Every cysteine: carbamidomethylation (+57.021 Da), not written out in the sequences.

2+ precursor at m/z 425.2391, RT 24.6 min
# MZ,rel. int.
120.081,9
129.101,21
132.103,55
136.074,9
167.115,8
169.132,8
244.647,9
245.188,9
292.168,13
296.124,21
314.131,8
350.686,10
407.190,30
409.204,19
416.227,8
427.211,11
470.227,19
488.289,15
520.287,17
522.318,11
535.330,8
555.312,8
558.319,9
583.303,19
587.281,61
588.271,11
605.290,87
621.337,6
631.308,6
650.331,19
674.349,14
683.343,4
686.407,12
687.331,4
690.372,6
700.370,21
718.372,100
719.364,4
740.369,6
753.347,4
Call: YKDPTIL [95%]
Molecular formula: C40H64N8O12; Mass error: -0.8 ppm; Intensity explained: 61%; Bonds covered: 5 of 6; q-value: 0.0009; Source protein: Uncharacterized protein LOC101507914 (LOC101507914, A0A1S2Y1J7); Residues: 414-420; Protein's organism: Cicer arietinum; Neutral mass: 848.464 Da; Order not shown by the fragments: P4-T5
Explained peaks: {"132.103": "y(1)", "136.074": "immonium Y", "245.188": "y(2)", "292.168": "b(2)", "350.686": "b(6)-H2O 2+", "407.190": "b(3)", "416.227": "precursor-H2O 2+", "558.319": "y(5)", "587.281": "b(5)-H2O", "588.271": "b(5)-NH3", "605.290": "b(5)", "686.407": "y(6)", "700.370": "b(6)-H2O", "718.372": "b(6)"}

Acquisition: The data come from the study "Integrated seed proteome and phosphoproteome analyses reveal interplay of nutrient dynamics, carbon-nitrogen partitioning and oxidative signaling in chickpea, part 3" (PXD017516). This sample is of Cicer arietinum origin. The digest was prepared with trypsin. Acquired on TripleTOF 6600.